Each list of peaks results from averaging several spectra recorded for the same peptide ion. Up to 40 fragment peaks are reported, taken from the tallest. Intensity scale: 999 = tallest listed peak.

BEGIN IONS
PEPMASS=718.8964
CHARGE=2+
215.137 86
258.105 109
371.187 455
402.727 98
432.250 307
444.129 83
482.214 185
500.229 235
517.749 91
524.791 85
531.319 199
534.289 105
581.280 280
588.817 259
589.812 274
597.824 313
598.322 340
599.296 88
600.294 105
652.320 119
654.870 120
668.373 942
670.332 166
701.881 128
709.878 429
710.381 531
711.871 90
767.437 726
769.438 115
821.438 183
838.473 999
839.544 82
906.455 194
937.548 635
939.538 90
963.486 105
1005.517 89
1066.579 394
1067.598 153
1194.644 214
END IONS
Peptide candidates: {"EIQEVAVHVGSLR": "firm, 99%"}
Chemical formula: C62H105N19O20 | Monoisotopic mass: 1435.7783 Da | Bonds covered: 8 of 12 | Order taken from the database: E1-I2, G10-R13
Fragment matches:
838.473 → y8
668.373 → y6
767.437 → y7
937.548 → y9
710.381 → precursor-NH3++
371.187 → b3
709.878 → precursor-H2O++
1066.579 → y10
598.322 → y11++ iso1
597.824 → y11++
432.250 → y4
581.280 → b5-H2O
588.817 → y11-H2O++
500.229 → b4
1194.644 → y11
531.319 → y5
906.455 → b8
482.214 → b4-H2O
670.332 → b6
1067.598 → y10 iso1
652.320 → b6-H2O
258.105 → int. QE
1005.517 → b9
599.296 → b5
215.137 → a2
524.791 → y10-H2O++

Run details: The sample was taken from Zea mays. Precursor fragmentation: CID.